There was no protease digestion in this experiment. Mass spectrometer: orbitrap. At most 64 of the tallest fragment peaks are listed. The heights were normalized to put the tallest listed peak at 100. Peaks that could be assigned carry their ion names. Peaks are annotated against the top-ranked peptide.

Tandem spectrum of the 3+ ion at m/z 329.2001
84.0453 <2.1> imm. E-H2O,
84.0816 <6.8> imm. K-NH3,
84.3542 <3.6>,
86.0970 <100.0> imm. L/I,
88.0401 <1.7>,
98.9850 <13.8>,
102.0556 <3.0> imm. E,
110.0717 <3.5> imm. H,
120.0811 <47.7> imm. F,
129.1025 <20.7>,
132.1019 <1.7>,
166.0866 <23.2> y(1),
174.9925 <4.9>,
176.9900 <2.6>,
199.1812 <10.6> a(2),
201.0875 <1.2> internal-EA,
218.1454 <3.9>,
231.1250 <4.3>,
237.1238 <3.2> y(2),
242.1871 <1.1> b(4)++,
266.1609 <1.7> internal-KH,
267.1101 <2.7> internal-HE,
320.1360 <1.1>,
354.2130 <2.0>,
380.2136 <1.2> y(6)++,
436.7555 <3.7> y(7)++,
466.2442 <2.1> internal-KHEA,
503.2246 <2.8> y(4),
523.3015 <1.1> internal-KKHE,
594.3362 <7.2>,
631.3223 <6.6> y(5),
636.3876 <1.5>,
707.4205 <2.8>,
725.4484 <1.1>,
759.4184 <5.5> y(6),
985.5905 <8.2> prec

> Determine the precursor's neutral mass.
984.578 Da. Working: subtract the proton mass 1.00728 from the m/z, then multiply by 3.

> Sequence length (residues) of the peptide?
Number of residues: 8.

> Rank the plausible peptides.
LLKKHEAF
Certainty: 99%

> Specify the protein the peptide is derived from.
Alpha-actinin-1 (ACTN1, P12814), residues 433 to 440 (not unique: other genes encoding it, 2).

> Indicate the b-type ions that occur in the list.
b4.